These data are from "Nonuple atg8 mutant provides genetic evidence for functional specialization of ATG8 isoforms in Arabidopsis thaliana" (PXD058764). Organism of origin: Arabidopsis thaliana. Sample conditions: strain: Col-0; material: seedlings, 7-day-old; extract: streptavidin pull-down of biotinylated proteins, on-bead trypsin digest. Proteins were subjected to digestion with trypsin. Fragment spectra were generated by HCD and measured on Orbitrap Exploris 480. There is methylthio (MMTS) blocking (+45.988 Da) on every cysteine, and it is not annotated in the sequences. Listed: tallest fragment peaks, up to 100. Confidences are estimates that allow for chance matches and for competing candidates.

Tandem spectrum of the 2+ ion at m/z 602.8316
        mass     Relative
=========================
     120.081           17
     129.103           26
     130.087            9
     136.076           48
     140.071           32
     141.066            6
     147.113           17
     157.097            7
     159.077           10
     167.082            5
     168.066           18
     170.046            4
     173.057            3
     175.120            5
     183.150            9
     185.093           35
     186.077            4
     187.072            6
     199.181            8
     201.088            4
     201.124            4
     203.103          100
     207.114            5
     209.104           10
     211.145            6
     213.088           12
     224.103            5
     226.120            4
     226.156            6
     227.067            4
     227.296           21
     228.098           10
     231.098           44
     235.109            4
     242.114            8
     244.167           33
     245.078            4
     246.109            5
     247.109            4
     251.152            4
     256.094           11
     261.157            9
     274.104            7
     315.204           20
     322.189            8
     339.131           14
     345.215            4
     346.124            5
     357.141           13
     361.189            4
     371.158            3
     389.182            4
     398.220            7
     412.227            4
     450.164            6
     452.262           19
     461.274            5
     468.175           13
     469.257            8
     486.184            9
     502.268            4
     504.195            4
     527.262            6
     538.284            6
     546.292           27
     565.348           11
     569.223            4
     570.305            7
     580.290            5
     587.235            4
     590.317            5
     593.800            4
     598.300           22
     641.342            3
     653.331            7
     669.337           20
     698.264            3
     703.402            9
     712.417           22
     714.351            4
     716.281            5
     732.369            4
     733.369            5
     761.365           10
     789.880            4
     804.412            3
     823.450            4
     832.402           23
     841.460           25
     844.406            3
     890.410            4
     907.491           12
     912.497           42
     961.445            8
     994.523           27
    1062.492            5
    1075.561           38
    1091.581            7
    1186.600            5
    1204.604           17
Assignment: LPSGFLETVNK, 0.90
Modified residues: none
Molecular formula: C55H89N13O17
Calculated mass: 1203.6499 Da
Mass error: -1.1 ppm
Order not shown by the fragments: G4-F5, T8-V9
Fragment assignments: 147.113 y1+ | 261.157 y2+ | 461.274 y4+ | 590.317 y5+ | 703.402 y6+ | 907.491 y8+ | 994.523 y9+ | 1091.581 y10+ | 546.292 y10++ | 211.145 b2+ | 502.268 b5+ | 129.103 y1-H2O+ | 130.087 y1-NH3+ | 183.150 a2+ | 120.081 F immonium